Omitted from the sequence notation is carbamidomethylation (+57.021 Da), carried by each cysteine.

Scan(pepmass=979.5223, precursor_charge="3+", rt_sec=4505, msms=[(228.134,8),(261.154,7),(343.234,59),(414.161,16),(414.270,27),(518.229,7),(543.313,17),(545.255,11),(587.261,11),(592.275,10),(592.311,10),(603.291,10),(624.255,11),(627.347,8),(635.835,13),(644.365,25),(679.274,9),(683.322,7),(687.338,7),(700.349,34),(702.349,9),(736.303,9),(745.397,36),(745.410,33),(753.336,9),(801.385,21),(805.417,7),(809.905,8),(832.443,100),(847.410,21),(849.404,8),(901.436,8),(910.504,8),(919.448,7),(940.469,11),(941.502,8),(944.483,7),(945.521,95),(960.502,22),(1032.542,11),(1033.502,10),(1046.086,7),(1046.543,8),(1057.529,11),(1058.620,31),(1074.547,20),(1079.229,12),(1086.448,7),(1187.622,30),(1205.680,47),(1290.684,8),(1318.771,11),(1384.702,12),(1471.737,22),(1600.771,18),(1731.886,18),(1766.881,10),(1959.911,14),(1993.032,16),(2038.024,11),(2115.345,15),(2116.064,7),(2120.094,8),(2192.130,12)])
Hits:
#1 ALGANCIFLNITNSELFILSTTEAPVK, almost certain
Formula: C132H214N32O41S
Precursor mass error: +2.9 ppm
Bond coverage: 16 of 26
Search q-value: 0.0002
Neutral mass: 2935.545 Da
Stretches of unproven order: A1-C6, T12-E15, P25-K27
Annotated peaks:
- y3, 343.234
- y4, 414.270
- y5, 543.313
- y6, 644.365
- y7, 745.410
- y8, 832.443
- y9, 945.521
- y10, 1058.620
- y11, 1205.680
- y12, 1318.771
- b6, 587.261
- b7, 700.349
- b8, 847.410
- b9, 960.502
- b10, 1074.547
- b11, 1187.622
- b16, 1731.886
- b20, 2192.130
- y6-NH3, 627.347
- b7-NH3, 683.322
- b10-NH3, 1057.529
- b13-H2O, 1384.702
- b14-H2O, 1471.737
- b15-H2O, 1600.771
- a10, 1046.543
- int LN, 228.134

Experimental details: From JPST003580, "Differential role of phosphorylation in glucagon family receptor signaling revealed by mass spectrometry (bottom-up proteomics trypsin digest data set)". Species: Homo sapiens. FreeStyle 293-F lysates; anti-FLAG (or streptavidin) enrichment on AssayMap Bravo; reduction, alkylation, trypsin/Lys-C digest; nanoElute C18 80 min gradient on timsTOF Pro, DDA-PASEF and DIA-PASEF; Mascot search and Skyline quantification. Conditions of this sample: strain: FreeStyle 293-F; material: cells; treatment: biotinylated GCGR antagonist; dose: 1 µM; time: 10 min. Enzyme used for proteolysis: trypsin.